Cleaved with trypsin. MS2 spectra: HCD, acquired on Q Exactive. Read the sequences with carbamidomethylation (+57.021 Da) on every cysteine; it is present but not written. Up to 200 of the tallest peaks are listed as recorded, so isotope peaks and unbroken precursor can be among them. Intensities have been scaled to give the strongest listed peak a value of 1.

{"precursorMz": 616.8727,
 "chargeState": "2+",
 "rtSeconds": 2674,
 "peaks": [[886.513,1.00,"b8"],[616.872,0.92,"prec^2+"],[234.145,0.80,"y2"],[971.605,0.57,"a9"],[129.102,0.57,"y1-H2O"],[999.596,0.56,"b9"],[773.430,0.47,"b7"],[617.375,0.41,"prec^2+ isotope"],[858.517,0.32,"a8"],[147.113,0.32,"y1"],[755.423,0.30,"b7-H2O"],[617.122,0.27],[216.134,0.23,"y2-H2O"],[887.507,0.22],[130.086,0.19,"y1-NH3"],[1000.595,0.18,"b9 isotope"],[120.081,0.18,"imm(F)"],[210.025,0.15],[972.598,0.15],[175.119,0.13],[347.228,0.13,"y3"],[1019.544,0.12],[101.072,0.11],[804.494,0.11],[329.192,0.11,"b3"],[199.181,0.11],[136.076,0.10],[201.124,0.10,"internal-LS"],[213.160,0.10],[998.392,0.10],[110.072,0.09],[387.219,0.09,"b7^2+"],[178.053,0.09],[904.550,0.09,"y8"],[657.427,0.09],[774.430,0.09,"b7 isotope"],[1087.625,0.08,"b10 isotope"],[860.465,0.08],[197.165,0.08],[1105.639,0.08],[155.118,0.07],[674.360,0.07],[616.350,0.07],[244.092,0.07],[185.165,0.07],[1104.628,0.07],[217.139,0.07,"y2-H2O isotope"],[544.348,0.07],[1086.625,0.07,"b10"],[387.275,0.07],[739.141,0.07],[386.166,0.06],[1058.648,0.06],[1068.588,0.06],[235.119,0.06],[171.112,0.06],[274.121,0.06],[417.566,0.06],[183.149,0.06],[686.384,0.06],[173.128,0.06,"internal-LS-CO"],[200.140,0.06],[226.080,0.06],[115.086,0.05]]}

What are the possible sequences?
ATRPFLSLISK
Certainty: firm

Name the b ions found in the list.
b3, b7, b8, b9 and b10.